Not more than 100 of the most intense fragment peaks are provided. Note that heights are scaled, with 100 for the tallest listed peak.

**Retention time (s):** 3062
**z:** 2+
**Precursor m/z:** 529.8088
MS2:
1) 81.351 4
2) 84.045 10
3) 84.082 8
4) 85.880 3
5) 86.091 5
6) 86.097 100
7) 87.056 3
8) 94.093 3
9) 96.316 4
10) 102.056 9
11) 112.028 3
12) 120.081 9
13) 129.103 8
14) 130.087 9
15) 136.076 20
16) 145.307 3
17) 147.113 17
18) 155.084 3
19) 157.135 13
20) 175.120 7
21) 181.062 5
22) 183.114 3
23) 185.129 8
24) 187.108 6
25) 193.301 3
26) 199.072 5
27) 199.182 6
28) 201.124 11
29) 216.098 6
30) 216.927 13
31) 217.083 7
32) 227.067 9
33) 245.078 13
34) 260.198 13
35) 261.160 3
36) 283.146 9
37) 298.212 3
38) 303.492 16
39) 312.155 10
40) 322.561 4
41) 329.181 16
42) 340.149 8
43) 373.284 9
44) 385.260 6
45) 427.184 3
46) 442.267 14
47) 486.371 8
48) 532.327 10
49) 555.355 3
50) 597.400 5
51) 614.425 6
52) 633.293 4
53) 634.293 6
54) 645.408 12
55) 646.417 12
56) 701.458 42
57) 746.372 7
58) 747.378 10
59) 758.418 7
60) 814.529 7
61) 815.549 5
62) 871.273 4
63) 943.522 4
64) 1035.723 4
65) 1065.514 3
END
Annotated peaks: y1 (147.11), y2 (260.20), y3 (373.28), y4 (486.37), y5 (614.43), y6 (701.46), b2 (245.08), y1-H2O (129.10), y1-NH3 (130.09), y5-NH3 (597.40), b2-H2O (227.07), b3-H2O (340.15), b4-H2O (427.18), a1 (102.06), a2 (217.08), int. IS-H2O (183.11), int. IS (201.12), int. SQ (216.10), int. ISQ (329.18), int. ISQL (442.27), Imm-E-H2O (84.05), Imm-K-NH3 (84.08), Imm-L/I (86.10)
Interpretation: EDISQLIIK
Confidence: 99%
Modifications: none
Molecular formula: C47H83N11O16
Calculated mass: 1057.6019 Da
Precursor error: +1.1 ppm
Explained intensity: 55%
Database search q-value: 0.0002
Protein: General vesicular transport factor p115 (p115, Q9W3N6)
Residues: 568-576
Protein's organism: Drosophila melanogaster

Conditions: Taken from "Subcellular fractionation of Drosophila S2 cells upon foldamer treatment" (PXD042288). Species: Drosophila melanogaster. The enzyme used for digestion was trypsin. Acquired on Q Exactive HF with HCD.